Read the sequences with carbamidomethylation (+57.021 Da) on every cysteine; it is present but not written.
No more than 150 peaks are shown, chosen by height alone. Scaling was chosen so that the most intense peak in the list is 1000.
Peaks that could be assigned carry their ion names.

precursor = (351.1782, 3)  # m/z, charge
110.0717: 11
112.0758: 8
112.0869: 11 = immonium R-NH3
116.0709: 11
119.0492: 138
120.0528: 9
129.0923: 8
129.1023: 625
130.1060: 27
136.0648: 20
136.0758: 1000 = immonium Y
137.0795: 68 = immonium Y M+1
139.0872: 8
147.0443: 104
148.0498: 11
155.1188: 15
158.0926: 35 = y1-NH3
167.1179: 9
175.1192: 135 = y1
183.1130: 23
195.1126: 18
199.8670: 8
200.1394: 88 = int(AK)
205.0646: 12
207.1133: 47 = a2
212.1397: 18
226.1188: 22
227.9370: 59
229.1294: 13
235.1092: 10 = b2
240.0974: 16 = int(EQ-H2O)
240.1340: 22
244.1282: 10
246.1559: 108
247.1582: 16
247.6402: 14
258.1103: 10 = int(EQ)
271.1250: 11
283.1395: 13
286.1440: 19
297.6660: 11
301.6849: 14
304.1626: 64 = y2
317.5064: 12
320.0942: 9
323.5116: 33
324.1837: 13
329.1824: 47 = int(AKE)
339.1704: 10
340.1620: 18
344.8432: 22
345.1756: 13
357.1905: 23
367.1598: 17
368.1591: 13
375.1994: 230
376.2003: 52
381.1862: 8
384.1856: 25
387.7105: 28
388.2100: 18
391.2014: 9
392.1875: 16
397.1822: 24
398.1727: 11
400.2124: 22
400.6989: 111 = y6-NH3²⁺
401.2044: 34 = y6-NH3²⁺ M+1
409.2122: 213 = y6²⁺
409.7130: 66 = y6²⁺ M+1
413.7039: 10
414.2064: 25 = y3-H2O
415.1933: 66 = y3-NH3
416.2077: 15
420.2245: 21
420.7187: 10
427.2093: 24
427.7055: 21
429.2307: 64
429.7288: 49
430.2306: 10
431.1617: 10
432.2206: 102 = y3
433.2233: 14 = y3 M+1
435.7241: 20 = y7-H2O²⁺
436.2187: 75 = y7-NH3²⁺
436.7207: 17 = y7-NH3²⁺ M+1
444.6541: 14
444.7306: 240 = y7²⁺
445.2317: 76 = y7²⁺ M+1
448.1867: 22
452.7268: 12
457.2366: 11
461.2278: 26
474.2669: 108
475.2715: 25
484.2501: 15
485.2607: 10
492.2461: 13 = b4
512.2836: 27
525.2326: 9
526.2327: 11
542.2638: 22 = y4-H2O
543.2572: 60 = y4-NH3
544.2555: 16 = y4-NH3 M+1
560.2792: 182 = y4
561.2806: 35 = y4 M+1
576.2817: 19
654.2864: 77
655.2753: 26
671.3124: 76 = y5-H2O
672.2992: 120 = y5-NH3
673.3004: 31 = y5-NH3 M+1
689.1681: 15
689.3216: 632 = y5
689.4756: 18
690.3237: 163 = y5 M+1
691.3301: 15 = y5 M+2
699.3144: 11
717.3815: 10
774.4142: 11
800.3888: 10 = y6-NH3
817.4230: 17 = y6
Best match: YAKEQQER, very strong
Modified residues: none | Error: +3.2 ppm | Intensity explained: 59% | Bonds covered: 7 of 7 | Protein: Golgi SNAP receptor complex member 2 (Gosr2, G5BMY3) | Position in protein: 92-99 | Order not fixed by the main ion series: none
Probably co-isolated: KM(ox)GDKVEAR/3 at m/z 350.52, with y2 246.1559, y3 375.1994, b4 448.1867, y4 474.2669, b5 576.2817, y7 774.4142

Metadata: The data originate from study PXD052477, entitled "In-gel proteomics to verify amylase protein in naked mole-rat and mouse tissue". Species in the dataset: Mus musculus and Heterocephalus glaber. Sample conditions: extract: in-gel tryptic digest. Digest: trypsin. Run on Orbitrap Exploris 480, fragmented with HCD.